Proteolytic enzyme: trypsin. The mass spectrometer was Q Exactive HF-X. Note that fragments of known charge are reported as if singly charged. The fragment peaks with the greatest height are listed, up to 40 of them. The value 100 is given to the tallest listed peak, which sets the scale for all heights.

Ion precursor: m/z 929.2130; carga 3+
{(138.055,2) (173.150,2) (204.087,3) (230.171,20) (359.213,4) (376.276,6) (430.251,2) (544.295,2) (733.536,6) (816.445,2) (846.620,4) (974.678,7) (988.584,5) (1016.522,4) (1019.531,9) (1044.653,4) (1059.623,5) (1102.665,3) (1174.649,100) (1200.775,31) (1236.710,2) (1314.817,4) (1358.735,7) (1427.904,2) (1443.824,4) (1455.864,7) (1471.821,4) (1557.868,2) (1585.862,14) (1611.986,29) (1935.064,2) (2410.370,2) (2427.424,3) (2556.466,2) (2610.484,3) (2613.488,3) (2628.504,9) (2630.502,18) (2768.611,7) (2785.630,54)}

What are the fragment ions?
230.17 = intact tag; 359.21 = b1; 376.28 = y1; 430.25 = b2; 544.30 = b3; 733.54 = y2; 846.62 = y3; 974.68 = y4; 988.58 = b5; 1059.62 = b6; 1174.65 = b7; 1200.78 = y6; 1314.82 = y7; 1358.74 = b9; 1427.90 = y8; 1443.82 = a10; 1471.82 = b10; 1557.87 = a11; 1585.86 = b11; 1611.99 = y10; 2410.37 = b16; 2427.42 = y16; 2785.63 = prec

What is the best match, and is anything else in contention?
1. (tmt)-EANSK(tmt)ADPSLNPEQLK(tmt)K(tmt) | 99%

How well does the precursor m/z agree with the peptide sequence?
The expected m/z is 929.2125, making the error +0.5 ppm.

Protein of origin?
Protein kinase C and casein kinase substrate in neurons protein 2 (PACSIN2, Q9UNF0), residues 173 to 189.

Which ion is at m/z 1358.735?
Peak m/z 1358.735 -> b9: the first 9 residues (EANSKADPS), charge 1+.

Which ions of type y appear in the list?
y1, y2, y3, y4, y6, y7, y8, y10 and y16.